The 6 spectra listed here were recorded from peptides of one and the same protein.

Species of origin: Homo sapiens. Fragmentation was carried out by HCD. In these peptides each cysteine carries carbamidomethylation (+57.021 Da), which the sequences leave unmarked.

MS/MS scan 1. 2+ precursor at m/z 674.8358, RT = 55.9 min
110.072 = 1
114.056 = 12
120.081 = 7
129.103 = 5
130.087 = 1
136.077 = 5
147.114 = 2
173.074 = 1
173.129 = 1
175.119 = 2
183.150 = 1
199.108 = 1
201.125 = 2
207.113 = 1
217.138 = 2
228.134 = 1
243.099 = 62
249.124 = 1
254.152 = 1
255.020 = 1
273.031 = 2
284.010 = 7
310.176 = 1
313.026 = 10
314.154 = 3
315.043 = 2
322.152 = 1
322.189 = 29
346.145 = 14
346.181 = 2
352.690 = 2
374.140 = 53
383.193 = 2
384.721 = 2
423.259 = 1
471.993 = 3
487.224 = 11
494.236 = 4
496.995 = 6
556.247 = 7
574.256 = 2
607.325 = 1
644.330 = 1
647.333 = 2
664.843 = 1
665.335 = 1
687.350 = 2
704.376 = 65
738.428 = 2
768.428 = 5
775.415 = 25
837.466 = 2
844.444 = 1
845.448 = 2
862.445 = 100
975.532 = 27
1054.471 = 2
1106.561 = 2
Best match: [+42.0106]-AEMISAPLGDFR (0.99)
Fragment annotation: 175.119 -> y1, 322.189 -> y2, 494.236 -> y4, 607.325 -> y5, 704.376 -> y6, 352.690 -> y6++, 775.415 -> y7, 862.445 -> y8, 975.532 -> y9, 1106.561 -> y10, 114.056 -> b1, 243.099 -> b2, 374.140 -> b3, 487.224 -> b4, 574.256 -> b5, 687.350 -> y6-NH3, 844.444 -> y8-H2O, 556.247 -> b5-H2O, 346.145 -> a3, 173.129 -> internal IS-CO, 201.125 -> internal IS, 383.193 -> internal PLGD, 120.081 -> imm F

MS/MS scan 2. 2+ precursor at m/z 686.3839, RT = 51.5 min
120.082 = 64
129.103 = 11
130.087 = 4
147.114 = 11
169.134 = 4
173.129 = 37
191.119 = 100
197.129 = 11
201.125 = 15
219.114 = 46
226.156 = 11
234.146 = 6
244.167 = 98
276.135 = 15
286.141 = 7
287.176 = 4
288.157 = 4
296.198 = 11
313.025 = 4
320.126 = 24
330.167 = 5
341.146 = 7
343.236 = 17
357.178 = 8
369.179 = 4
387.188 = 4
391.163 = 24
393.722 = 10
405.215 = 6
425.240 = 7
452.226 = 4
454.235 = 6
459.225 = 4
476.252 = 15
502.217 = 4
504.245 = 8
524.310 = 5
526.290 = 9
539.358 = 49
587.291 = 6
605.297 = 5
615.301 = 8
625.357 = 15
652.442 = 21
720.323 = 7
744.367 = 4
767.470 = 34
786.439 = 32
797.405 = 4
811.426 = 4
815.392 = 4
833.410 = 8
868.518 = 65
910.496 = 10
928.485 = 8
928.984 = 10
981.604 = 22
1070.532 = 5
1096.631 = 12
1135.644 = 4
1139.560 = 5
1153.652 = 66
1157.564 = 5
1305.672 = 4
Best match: AFGDLTDLPVVPK (0.99)
Fragment annotation: 147.114 -> y1, 244.167 -> y2, 343.236 -> y3, 539.358 -> y5, 652.442 -> y6, 767.470 -> y7, 868.518 -> y8, 981.604 -> y9, 1096.631 -> y10, 1153.652 -> y11, 219.114 -> b2, 276.135 -> b3, 391.163 -> b4, 504.245 -> b5, 605.297 -> b6, 720.323 -> b7, 833.410 -> b8, 129.103 -> y1-H2O, 130.087 -> y1-NH3, 226.156 -> y2-H2O, 1135.644 -> y11-H2O, 587.291 -> b6-H2O, 815.392 -> b8-H2O, 191.119 -> a2, 476.252 -> a5, 169.134 -> internal PV-CO, 197.129 -> internal PV, 286.141 -> internal GDL, 296.198 -> internal PVV, 320.126 -> internal FGD, 330.167 -> internal DLT, 387.188 -> internal GDLT, 425.240 -> internal DLPV, 120.082 -> imm F
Likely also present: SLSLGGHVGFDSLPDQLVSK, 3+, precursor 686.03. Ions: 201.125 -> b2, 234.146 -> y2, 288.157 -> b3, 786.439 -> y7, 1070.532 -> b11, 1157.564 -> b12, 1305.672 -> y12

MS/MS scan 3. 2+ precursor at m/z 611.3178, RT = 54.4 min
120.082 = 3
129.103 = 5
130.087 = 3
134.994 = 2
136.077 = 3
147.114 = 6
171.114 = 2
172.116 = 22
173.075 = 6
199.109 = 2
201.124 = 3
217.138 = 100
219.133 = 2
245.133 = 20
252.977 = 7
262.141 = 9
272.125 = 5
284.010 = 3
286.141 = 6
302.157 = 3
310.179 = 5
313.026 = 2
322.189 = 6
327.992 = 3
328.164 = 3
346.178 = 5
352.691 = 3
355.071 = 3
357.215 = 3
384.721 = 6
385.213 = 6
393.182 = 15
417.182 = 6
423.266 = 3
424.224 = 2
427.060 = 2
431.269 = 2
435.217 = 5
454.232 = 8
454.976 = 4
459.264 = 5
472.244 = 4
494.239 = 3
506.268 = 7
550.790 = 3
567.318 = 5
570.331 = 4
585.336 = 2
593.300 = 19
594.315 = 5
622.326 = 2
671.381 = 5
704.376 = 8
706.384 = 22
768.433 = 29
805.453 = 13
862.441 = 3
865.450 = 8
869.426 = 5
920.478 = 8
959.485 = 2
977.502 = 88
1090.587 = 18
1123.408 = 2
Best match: MLGDVLSIMDK (0.99)
Fragment annotation: 147.114 -> y1, 262.141 -> y2, 393.182 -> y3, 506.268 -> y4, 593.300 -> y5, 706.384 -> y6, 805.453 -> y7, 920.478 -> y8, 977.502 -> y9, 1090.587 -> y10, 245.133 -> b2, 302.157 -> b3, 417.182 -> b4, 129.103 -> y1-H2O, 130.087 -> y1-NH3, 959.485 -> y9-H2O, 217.138 -> a2, 171.114 -> internal LG, 201.124 -> internal LS, 272.125 -> internal GDV, 286.141 -> internal LGD, 385.213 -> internal LGDV

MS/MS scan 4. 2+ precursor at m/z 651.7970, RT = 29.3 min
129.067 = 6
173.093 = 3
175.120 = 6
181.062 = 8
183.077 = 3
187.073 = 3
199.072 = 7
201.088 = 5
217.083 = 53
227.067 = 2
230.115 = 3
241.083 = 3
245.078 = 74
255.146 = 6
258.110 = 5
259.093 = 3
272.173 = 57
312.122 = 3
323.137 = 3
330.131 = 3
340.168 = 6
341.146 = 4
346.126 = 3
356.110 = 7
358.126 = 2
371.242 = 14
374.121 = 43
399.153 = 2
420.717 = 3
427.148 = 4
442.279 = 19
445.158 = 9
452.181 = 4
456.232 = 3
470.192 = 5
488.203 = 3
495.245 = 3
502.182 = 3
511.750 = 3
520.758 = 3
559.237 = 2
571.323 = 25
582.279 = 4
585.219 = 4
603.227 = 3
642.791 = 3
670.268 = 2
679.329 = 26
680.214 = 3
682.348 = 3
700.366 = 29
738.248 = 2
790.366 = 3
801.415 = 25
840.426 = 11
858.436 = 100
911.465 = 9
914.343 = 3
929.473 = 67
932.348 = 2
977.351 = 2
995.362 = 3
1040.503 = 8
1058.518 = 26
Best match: DEEAGTEEAVPR (0.99)
Fragment annotation: 175.120 -> y1, 272.173 -> y2, 371.242 -> y3, 442.279 -> y4, 571.323 -> y5, 700.366 -> y6, 801.415 -> y7, 858.436 -> y8, 929.473 -> y9, 1058.518 -> y10, 245.078 -> b2, 374.121 -> b3, 445.158 -> b4, 502.182 -> b5, 603.227 -> b6, 932.348 -> b9, 255.146 -> y2-NH3, 840.426 -> y8-H2O, 420.717 -> y8-H2O++, 911.465 -> y9-H2O, 456.232 -> y9-H2O++, 1040.503 -> y10-H2O, 520.758 -> y10-H2O++, 227.067 -> b2-H2O, 356.110 -> b3-H2O, 427.148 -> b4-H2O, 585.219 -> b6-H2O, 914.343 -> b9-H2O, 217.083 -> a2, 346.126 -> a3, 642.791 -> p-H2O++, 129.067 -> internal AG, 173.093 -> internal EA-CO, 183.077 -> internal EA-H2O, 201.088 -> internal EA, 230.115 -> internal AGT, 241.083 -> internal EE-H2O, 258.110 -> internal EAG, 259.093 -> internal EE, 312.122 -> internal EEA-H2O, 330.131 -> internal EEA

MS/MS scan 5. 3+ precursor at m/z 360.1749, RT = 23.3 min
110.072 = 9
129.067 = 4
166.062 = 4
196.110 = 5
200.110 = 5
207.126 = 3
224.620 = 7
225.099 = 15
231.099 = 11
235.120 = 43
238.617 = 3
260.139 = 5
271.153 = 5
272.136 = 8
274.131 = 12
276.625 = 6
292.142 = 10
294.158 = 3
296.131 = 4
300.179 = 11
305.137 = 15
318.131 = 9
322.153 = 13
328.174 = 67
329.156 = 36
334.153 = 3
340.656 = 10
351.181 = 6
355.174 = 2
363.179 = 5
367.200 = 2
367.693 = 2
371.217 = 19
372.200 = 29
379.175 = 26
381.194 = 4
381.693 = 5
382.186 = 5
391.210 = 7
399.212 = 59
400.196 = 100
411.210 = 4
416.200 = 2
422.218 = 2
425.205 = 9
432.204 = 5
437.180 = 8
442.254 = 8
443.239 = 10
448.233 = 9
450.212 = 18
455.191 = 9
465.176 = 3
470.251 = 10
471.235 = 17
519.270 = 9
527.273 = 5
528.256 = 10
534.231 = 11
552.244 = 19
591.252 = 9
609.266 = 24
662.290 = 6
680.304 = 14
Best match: RNGAAGPHSPD (0.99)
Fragment annotation: 231.099 -> y2, 318.131 -> y3, 455.191 -> y4, 552.244 -> y5, 276.625 -> y5++, 609.266 -> y6, 305.137 -> y6++, 680.304 -> y7, 340.656 -> y7++, 271.153 -> b2, 328.174 -> b3, 399.212 -> b4, 200.110 -> b4++, 470.251 -> b5, 527.273 -> b6, 381.194 -> b8++, 437.180 -> y4-H2O, 534.231 -> y5-H2O, 591.252 -> y6-H2O, 296.131 -> y6-H2O++, 662.290 -> y7-H2O, 382.186 -> b4-NH3, 416.200 -> b9-NH3++, 300.179 -> a3, 371.217 -> a4, 442.254 -> a5, 129.067 -> internal GA, 207.126 -> internal PH-CO, 225.099 -> internal HS, 235.120 -> internal PH, 292.142 -> internal GPH, 322.153 -> internal PHS, 363.179 -> internal AGPH, 379.175 -> internal GPHS, 110.072 -> imm H

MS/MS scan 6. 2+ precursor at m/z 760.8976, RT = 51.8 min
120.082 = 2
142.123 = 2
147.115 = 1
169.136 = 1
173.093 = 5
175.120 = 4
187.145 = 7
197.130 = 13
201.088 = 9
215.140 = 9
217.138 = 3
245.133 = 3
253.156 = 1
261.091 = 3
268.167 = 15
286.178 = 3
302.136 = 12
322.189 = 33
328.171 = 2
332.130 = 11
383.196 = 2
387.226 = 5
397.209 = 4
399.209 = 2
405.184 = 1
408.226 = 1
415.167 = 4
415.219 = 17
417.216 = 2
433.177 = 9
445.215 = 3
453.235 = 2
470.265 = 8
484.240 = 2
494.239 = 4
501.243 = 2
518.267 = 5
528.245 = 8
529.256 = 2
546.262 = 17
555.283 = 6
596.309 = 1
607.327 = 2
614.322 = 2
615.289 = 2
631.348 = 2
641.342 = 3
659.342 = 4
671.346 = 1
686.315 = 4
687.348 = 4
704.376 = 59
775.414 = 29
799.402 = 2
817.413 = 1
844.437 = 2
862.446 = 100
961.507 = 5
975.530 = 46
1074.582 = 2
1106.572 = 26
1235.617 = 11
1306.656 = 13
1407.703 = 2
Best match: LTAEMISAPLGDFR (0.99)
Fragment annotation: 175.120 -> y1, 322.189 -> y2, 494.239 -> y4, 607.327 -> y5, 704.376 -> y6, 775.414 -> y7, 862.446 -> y8, 975.530 -> y9, 1106.572 -> y10, 1235.617 -> y11, 1306.656 -> y12, 1407.703 -> y13, 215.140 -> b2, 286.178 -> b3, 415.219 -> b4, 546.262 -> b5, 659.342 -> b6, 817.413 -> b8, 687.348 -> y6-NH3, 844.437 -> y8-H2O, 197.130 -> b2-H2O, 268.167 -> b3-H2O, 397.209 -> b4-H2O, 641.342 -> b6-H2O, 799.402 -> b8-H2O, 187.145 -> a2, 387.226 -> a4, 518.267 -> a5, 631.348 -> a6, 173.093 -> internal TA, 201.088 -> internal AE, 217.138 -> internal MI-CO, 245.133 -> internal MI, 261.091 -> internal EM, 302.136 -> internal TAE, 332.130 -> internal AEM, 383.196 -> internal PLGD, 433.177 -> internal TAEM, 445.215 -> internal AEMI, 120.082 -> imm F

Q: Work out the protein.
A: Cdc42 effector protein 4 (CDC42EP4, Q9H3Q1).

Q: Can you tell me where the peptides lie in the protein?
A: LTAEMISAPLGDFR (22-35), AEMISAPLGDFR (24-35), DEEAGTEEAVPR (154-165), RNGAAGPHSPD (166-176), AFGDLTDLPVVPK (183-195), MLGDVLSIMDK (217-227).

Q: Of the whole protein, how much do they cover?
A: In residues: 61 of 356, or 17%.